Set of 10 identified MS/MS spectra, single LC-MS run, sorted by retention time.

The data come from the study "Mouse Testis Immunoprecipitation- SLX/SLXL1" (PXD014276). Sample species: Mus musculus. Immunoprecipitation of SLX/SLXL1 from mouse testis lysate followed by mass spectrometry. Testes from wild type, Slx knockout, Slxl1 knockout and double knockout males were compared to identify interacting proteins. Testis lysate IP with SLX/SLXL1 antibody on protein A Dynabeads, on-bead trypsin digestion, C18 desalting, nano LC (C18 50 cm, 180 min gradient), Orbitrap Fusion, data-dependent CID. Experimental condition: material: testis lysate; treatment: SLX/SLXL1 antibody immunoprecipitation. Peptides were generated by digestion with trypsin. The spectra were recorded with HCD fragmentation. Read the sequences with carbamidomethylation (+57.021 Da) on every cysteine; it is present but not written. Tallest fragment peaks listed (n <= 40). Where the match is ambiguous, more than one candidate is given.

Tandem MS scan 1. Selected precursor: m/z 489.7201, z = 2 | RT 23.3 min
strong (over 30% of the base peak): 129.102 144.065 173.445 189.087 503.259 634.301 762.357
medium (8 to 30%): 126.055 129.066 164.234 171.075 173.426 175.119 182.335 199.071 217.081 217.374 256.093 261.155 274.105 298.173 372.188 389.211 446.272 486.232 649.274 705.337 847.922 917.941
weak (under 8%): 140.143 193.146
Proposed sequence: DTGAMNQGGK
Certainty: firm
Monoisotopic mass: 977.4236 Da
Matched peaks: {"762.357": "y8", "189.087": "a2", "634.301": "y6", "129.102": "y1-H2O", "503.259": "y5", "256.093": "b3-H2O", "705.337": "y7", "199.071": "b2-H2O", "486.232": "y5-NH3", "261.155": "y3", "389.211": "y4", "372.188": "y4-NH3", "217.081": "b2", "129.066": "int GA", "274.105": "b3"}

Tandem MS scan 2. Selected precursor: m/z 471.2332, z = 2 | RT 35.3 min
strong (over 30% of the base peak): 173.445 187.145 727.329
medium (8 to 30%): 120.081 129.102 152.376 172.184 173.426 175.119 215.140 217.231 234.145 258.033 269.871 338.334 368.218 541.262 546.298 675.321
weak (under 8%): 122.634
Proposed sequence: TIGEGSYSK
Certainty: good
Monoisotopic mass: 940.4502 Da
Matched peaks: {"187.145": "a2", "727.329": "y7", "129.102": "y1-H2O", "541.262": "y5", "234.145": "y2", "215.140": "b2"}

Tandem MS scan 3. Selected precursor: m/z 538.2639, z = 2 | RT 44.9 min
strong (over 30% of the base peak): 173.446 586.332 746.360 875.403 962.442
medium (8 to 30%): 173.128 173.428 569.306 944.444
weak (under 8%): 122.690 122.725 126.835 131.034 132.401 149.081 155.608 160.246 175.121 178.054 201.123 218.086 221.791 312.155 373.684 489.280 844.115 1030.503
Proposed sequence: LSECPSNLR
Certainty: firm
Monoisotopic mass: 1074.5128 Da
Matched peaks: {"586.332": "y5", "746.360": "y6", "962.442": "y8", "875.403": "y7", "173.128": "a2", "569.306": "y5-NH3", "944.444": "y8-H2O", "312.155": "b3-H2O", "373.684": "y6++", "489.280": "y4", "201.123": "b2", "175.121": "y1"}

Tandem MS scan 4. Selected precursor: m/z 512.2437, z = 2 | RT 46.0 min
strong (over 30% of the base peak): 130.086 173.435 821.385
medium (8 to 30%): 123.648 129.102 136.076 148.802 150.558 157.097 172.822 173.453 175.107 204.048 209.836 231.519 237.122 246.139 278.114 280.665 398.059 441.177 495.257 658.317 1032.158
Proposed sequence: TTYYNYAK
Certainty: good
Monoisotopic mass: 1022.4709 Da
Matched peaks: {"821.385": "y6", "130.086": "y1-NH3", "658.317": "y5", "136.076": "immonium Y", "175.107": "a2", "441.177": "int YYN", "495.257": "y4", "129.102": "y1-H2O"}

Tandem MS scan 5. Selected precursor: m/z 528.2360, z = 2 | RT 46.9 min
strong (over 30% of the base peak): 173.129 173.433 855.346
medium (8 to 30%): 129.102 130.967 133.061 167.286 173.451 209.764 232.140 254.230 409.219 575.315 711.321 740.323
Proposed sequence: SIDTDDYAR
Certainty: good
Monoisotopic mass: 1054.4567 Da
Matched peaks: {"173.129": "a2", "855.346": "y7", "740.323": "y6", "409.219": "y3"}

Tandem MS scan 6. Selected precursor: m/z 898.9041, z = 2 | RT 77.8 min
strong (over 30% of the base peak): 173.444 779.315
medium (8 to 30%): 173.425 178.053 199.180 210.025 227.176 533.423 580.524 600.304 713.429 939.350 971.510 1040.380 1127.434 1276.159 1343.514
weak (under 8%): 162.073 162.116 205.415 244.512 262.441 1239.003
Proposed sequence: ILLNSESTCPMCSER
Certainty: good
Monoisotopic mass: 1795.7903 Da
Matched peaks: {"779.315": "y6", "1127.434": "y9", "227.176": "b2", "199.180": "a2", "1040.380": "y8", "939.350": "y7", "1343.514": "y11"}

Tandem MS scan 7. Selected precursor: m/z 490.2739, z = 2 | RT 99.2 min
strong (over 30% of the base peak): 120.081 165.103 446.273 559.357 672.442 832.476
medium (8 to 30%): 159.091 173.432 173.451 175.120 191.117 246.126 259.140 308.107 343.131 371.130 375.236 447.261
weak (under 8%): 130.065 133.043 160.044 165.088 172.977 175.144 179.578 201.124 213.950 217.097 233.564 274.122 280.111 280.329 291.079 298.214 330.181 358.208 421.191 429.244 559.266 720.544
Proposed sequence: FCLLAVTR
Certainty: firm
Monoisotopic mass: 978.5321 Da
Matched peaks: {"672.442": "y6", "559.357": "y5", "120.081": "immonium F", "446.273": "y4", "832.476": "y7", "308.107": "b2", "175.120": "y1", "246.126": "int CL-CO", "375.236": "y3", "259.140": "y2-NH3", "280.111": "a2", "421.191": "b3", "298.214": "int LLA", "429.244": "y4-NH3", "274.122": "int CL", "201.124": "int VT", "358.208": "y3-NH3", "133.043": "immonium C(cam)"}

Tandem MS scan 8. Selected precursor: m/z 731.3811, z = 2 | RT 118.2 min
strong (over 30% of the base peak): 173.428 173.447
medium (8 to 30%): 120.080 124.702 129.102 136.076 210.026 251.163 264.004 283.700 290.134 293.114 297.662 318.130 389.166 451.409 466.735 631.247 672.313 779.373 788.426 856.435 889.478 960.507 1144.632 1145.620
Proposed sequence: MWALATGLGSEGIR
Certainty: good
Monoisotopic mass: 1460.7446 Da
Matched peaks: {"960.507": "y10", "1144.632": "y12", "889.478": "y9", "389.166": "b3", "318.130": "b2", "788.426": "y8", "290.134": "a2"}

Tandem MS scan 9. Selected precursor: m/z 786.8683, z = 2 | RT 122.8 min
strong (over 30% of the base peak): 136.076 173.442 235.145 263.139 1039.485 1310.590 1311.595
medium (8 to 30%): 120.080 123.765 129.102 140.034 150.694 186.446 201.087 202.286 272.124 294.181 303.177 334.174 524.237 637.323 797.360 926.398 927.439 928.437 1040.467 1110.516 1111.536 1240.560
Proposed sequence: YVAEALECLDDFK
Certainty: firm
Monoisotopic mass: 1571.7178 Da
Matched peaks: {"235.145": "a2", "136.076": "immonium Y", "263.139": "b2", "1311.595": "y11 iso1", "1310.590": "y11", "1039.485": "y8", "1110.516": "y9", "797.360": "y6", "120.080": "immonium F", "926.398": "y7", "524.237": "y4", "294.181": "y2", "637.323": "y5", "272.124": "int AEA", "334.174": "b3", "201.087": "int AE", "129.102": "y1-H2O"}

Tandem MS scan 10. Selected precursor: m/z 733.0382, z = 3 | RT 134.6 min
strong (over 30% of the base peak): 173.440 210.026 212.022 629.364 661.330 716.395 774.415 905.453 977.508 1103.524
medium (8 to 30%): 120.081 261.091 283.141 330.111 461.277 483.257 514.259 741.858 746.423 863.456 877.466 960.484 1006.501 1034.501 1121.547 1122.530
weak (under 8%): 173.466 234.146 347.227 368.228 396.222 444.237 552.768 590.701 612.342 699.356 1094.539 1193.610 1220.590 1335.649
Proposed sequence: RLEDFLMESVNFSPANLSK
Certainty: firm
Monoisotopic mass: 2196.0885 Da
Matched peaks: {"774.415": "b6", "629.364": "y6", "905.453": "b7", "716.395": "y7", "977.508": "y9", "1103.524": "b9-H2O", "661.330": "b5", "1034.501": "b8", "514.259": "b4", "863.456": "y8", "1121.547": "b9", "120.081": "immonium F", "746.423": "a6", "877.466": "a7", "283.141": "int PAN", "461.277": "y4", "1006.501": "a8", "261.091": "int ME", "483.257": "int PANLS", "960.484": "y9-NH3", "1220.590": "b10", "396.222": "int PANL", "612.342": "y6-NH3", "699.356": "y7-NH3", "347.227": "y3", "444.237": "y4-NH3", "234.146": "y2"}